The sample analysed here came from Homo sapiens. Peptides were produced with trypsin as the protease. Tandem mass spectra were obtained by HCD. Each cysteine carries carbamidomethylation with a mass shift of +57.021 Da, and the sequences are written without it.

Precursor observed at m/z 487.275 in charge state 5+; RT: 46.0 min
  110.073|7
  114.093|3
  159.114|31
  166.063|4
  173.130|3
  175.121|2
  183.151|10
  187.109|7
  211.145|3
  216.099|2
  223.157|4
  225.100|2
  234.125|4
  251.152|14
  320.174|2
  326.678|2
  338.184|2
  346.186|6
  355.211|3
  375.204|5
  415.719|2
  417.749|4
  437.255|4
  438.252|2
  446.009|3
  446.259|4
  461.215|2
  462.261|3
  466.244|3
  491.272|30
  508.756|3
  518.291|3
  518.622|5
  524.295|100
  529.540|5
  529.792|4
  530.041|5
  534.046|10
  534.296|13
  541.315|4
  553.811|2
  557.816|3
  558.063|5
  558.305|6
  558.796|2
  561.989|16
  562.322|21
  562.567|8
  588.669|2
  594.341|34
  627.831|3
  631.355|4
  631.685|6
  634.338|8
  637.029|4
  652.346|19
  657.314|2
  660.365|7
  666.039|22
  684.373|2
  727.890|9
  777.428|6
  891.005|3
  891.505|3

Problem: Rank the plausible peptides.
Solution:
  SVLHSQPIVSIRVWGVGRDNGR	0.99

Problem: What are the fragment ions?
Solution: y14 3+ (524.295); y16 3+ (594.341); a2 (159.114); y13 3+ (491.272); y18 3+ (666.039); y15 3+ isotope (562.322); b6 (652.346); y15 3+ (561.989); internal-LH (251.152); internal-PI-CO (183.151); y13-NH3 2+ (727.890); b6-H2O (634.338); Imm-H (110.073); b2 (187.109); y14-NH3 2+ (777.428); y3 (346.186); b7 2+ (375.204); b4 (437.255); y17 3+ (637.029); internal-LH-CO (223.157); y16 2+ isotope (891.505); y9 2+ (508.756); y12 3+ (462.261); y11-NH3 2+ (627.831); internal-LHSQ (466.244); y16 2+ (891.005); internal-PI (211.145); internal-LHS-H2O (320.174); y6-NH3 (657.314); y12-NH3 2+ (684.373); internal-LHS (338.184); b6 2+ (326.678); y1 (175.121); internal-SQ (216.099); internal-HS (225.100); y8 2+ (415.719); y4 (461.215)

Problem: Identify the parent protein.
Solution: Amyloid beta precursor protein binding family B member 2 (APBB2, Q92870), residues 488 to 509.

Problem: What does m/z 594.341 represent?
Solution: m/z 594.341 is assigned as y16 3+, that is, the last 16 residues (PIVSIRVWGVGRDNGR), charge 3+.

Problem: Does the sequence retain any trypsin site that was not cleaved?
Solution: The missed-cleavage count is 2, with no cut after R12 and R18.